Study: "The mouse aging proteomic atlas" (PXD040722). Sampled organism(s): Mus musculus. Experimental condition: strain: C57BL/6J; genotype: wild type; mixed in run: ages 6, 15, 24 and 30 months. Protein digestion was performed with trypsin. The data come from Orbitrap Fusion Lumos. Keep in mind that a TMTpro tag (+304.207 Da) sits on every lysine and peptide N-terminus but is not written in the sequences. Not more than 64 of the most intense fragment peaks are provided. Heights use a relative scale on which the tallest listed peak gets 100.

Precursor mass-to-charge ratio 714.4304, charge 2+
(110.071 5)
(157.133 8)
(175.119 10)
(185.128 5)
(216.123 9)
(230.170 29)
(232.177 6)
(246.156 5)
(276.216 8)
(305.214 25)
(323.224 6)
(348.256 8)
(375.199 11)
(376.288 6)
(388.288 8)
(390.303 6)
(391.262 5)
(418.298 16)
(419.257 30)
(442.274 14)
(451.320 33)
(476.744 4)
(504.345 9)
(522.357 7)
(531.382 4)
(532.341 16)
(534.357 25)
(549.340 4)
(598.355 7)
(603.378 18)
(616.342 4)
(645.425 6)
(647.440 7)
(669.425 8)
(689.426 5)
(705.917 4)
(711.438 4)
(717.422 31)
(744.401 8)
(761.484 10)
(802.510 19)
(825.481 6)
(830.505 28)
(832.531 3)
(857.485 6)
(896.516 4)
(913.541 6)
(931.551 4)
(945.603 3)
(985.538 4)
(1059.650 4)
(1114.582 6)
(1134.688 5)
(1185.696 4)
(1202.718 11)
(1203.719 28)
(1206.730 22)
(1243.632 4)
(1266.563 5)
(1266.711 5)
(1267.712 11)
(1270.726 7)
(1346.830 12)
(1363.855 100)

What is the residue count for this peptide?
It contains 7 residues.

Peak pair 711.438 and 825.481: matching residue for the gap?
The step is 114.043; asparagine (N) has residue mass 114.043 and matches it.

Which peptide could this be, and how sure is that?
NIANIM(+15.99)K [confident]

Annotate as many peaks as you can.
305.214: intact tag, 391.262: a1, 419.257: b1, 451.320: y1, 504.345: a2, 532.341: b2, 534.357: y2-CH4SO, 598.355: y2, 603.378: b3, 647.440: y3-CH4SO, 689.426: a4, 705.917: precursor-NH3++, 711.438: y3, 717.422: b4, 761.484: y4-CH4SO, 802.510: a5, 825.481: y4, 830.505: b5, 896.516: y5, 913.541: b6-CH4SO, 945.603: y6-CH4SO

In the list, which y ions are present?
y1, y2, y3, y4 and y5.

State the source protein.
ERI1 exoribonuclease 3 (Eri3, Q8C460), residues 315 to 321.

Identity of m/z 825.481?
m/z 825.481 is labelled y4, which refers to the last 4 residues (NIMK), charge 1+.